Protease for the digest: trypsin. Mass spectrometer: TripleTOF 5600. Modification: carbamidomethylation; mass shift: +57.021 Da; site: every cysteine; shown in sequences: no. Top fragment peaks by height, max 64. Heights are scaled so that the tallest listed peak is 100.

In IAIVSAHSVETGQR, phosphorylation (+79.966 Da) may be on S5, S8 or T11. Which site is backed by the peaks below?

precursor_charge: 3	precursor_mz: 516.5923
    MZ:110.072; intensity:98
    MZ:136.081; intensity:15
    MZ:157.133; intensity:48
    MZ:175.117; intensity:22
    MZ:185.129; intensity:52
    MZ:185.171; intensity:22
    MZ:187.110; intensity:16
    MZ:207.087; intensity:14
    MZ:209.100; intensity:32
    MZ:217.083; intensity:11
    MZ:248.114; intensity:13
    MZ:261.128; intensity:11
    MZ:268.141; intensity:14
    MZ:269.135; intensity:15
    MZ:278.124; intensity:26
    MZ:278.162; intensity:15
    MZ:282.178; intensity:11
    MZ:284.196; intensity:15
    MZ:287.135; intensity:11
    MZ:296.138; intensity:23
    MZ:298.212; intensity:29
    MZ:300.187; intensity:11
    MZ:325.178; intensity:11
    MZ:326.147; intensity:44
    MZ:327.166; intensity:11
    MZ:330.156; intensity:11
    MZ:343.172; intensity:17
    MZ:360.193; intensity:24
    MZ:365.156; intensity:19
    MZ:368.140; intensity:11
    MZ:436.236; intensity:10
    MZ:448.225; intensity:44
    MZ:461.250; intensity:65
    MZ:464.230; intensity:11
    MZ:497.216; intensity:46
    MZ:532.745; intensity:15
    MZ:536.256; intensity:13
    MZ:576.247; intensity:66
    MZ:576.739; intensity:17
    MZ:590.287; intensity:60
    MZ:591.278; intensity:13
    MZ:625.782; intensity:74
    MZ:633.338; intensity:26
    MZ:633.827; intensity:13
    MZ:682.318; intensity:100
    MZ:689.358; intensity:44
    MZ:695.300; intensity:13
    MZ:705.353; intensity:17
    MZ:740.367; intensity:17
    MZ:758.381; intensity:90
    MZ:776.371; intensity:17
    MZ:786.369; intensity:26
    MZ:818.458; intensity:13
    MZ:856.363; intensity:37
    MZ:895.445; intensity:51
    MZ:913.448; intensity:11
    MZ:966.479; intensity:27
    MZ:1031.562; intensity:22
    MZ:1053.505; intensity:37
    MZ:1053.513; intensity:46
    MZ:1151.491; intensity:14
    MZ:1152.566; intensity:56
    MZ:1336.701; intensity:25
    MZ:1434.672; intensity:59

Take y_8^2 at 497.216 and y_7 at 856.363: this evidence fits S8 and not S5. The evidence from y_4 at 461.250, y_5 at 590.287 and y_6 at 689.358 fits S8 and not T11. S8 is the site: IAIVSAHS[Phospho]VETGQR.

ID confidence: 99%
Annotated peaks: 682.318 is y_12^2; 110.072 is immonium H; 758.381 is y_7-98; 625.782 is y_11^2; 576.247 is y_10^2; 461.250 is y_4; 590.287 is y_5; 1434.672 is y_13; 1152.566 is y_11-98; 185.129 is b_2; 895.445 is y_8-98; 157.133 is a_2; 497.216 is y_8^2; 689.358 is y_6; 448.225 is y_8-98^2; 1053.505 is y_10-98; 856.363 is y_7; 298.212 is b_3; 966.479 is y_9-98; 633.338 is y_12-98^2; 278.124 is internal SAH-18; 1336.701 is y_13-98; 360.193 is y_3; 296.138 is internal SAH; 175.117 is y_1; 343.172 is y_3-17; 284.196 is internal AIV; 1151.491 is y_10; 287.135 is y_5-17^2